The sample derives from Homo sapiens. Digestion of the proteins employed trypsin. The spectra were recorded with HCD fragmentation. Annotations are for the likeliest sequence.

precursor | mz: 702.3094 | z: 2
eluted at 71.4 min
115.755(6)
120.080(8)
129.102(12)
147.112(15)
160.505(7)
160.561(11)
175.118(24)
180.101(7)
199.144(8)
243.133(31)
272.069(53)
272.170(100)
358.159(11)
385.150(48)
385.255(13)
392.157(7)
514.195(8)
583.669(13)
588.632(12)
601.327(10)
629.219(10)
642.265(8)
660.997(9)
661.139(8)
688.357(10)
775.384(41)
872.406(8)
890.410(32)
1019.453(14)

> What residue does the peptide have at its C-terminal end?
Arginine (R)

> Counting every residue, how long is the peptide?
12 amino acid residues.

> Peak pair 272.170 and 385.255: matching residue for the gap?
The gap equals 113.085 and corresponds to leucine or isoleucine (L/I), which has a residue mass of 113.084.

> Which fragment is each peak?
ion	m/z
y(1) +R	175.118
y(2) +P	272.170
y(3) +I	385.255
y(5) +SE	601.327
y(6) +S	688.357
y(7) +S	775.384
y(8) +D	890.410
y(9) +E	1019.453
b(2) +[-17.0265]-QC[+57.0215]	272.069
b(3) +L	385.150
b(4) +E	514.195
b(5) +D	629.219
y(8)-H2O	872.406
internal LE	243.133
internal LED	358.159

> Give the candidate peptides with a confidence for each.
#1 [-17.0265]-QC[+57.0215]LEDSSSEIPR [0.99]

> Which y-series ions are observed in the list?
y1, y2, y3, y5, y6, y7, y8 and y9.

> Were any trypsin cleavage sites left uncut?
It has none.